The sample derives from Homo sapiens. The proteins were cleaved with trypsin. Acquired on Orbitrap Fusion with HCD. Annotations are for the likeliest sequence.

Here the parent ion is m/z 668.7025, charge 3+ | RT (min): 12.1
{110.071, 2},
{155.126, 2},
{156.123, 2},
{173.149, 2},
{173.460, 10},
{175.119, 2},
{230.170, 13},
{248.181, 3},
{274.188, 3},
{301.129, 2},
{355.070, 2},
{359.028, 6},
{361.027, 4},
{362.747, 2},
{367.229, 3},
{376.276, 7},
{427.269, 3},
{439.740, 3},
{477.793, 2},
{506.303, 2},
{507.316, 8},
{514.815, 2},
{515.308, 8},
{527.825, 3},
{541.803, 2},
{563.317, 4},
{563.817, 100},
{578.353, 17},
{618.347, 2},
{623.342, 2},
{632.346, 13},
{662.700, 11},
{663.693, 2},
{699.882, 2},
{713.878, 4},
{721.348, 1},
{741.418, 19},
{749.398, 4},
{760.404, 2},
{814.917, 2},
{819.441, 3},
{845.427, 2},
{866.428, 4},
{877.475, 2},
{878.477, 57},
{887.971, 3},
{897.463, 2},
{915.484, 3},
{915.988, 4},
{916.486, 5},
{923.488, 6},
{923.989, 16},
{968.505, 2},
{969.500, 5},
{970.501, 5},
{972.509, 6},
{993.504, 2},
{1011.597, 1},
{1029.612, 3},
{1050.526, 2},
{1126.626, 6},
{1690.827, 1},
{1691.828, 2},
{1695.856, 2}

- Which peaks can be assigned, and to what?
  376.276 is y1, 507.316 is y2, 578.353 is y3, 741.418 is y4, 878.477 is y5, 439.740 is y5(2+), 993.504 is y6, 1050.526 is y7, 819.441 is y10(2+), 367.229 is b1, 362.747 is b2(2+), 427.269 is b3(2+), 477.793 is b4(2+), 1011.597 is b5, 506.303 is b5(2+), 1126.626 is b6, 563.817 is b6(2+), 632.346 is b7(2+), 713.878 is b8(2+), 749.398 is b9(2+), 814.917 is b10(2+), 623.342 is b7-H2O(2+), 662.700 is prec-H2O(3+), 301.129 is internal HY, 110.071 is immonium H, 230.170 is whole tag

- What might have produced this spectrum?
  [TMT6plex]-HK[TMT6plex]ETGN[Deamidated]HYAMK[TMT6plex]
Est. probability: 99%